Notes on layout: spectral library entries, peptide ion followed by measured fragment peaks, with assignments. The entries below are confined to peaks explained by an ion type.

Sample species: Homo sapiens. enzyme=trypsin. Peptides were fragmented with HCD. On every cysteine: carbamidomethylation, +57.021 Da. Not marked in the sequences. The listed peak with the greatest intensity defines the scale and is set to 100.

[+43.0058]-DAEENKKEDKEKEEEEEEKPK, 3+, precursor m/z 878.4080
129.1020 49 y1-H2O
226.1543 16 y2-H2O
230.0764 14 b2
244.1650 100 y2
259.0925 9 internal-EE
359.1187 11 b3
372.2594 13 y3
637.8079 10 y10^2
766.3719 11 y12^2
800.3580 10 b13-NH3^2
825.7261 18 y20^3
858.3952 17 b7
864.8862 8 b14-NH3^2
872.7293 24 p-NH3^3
873.0649 49 p-NH3^3 13C
888.4125 12 y14^2
1016.4938 8 y16^2
1017.4636 11 y8
1146.5070 9 y9
1147.5093 10 y9 13C
1274.5935 11 y10
1403.6339 11 y11
Match probability: 0.99

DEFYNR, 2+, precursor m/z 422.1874
120.0814 28 immonium F
136.0760 16 immonium Y
175.1196 30 y1
217.0826 56 a2
245.0771 24 b2
272.1358 11 y2-NH3
289.1628 19 y2
452.2261 55 y3
599.2949 100 y4
Match probability: 0.90

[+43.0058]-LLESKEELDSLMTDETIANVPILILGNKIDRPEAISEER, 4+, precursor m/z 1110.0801
129.1012 9 a1
157.0964 7 b1
175.1178 8 y1
270.1794 11 b2
285.1537 9 internal-ANV
304.1594 11 y2
356.2274 6 internal-NKI
399.2213 7 b3
704.3511 6 y6
716.3457 6 b12^2
721.7358 6 y19^3
807.4082 6 y14^2
863.9522 6 y15^2
872.4296 11 b7
920.4908 7 y16^2
1082.1025 100 y19^2
1086.5421 16 y9
1131.6323 7 y20^2
1169.5570 8 b10-H2O
1187.5631 6 b10
1188.6582 30 y21^2
1224.1748 46 y22^2
1280.7201 20 y23^2
1300.6520 8 b11
1331.2419 12 y24^2
1395.7555 9 y25^2
Match probability: 0.99

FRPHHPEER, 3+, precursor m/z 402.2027
110.0714 67 immonium H
120.0807 5 immonium F
175.1188 14 y1
199.1077 3 internal-PE-CO
207.1238 2 internal-PH-CO
227.1019 5 internal-PE
235.1185 7 internal-PH
265.6315 37 y4^2
269.6481 2 b4^2
287.1511 12 b2-NH3
304.1583 25 y2
334.1600 12 y5^2
338.1765 8 b5^2
356.1453 3 internal-PEE
383.2193 1 b3-H2O
415.1924 1 y3-H2O
433.2043 14 y3
451.2218 4 b7^2
510.2928 22 a4
513.2317 7 y4-NH3
521.2582 3 b4-NH3
530.2562 100 y4
538.2874 77 b4
647.3513 9 a5
667.3137 5 y5
675.3437 14 b5
Match probability: 0.99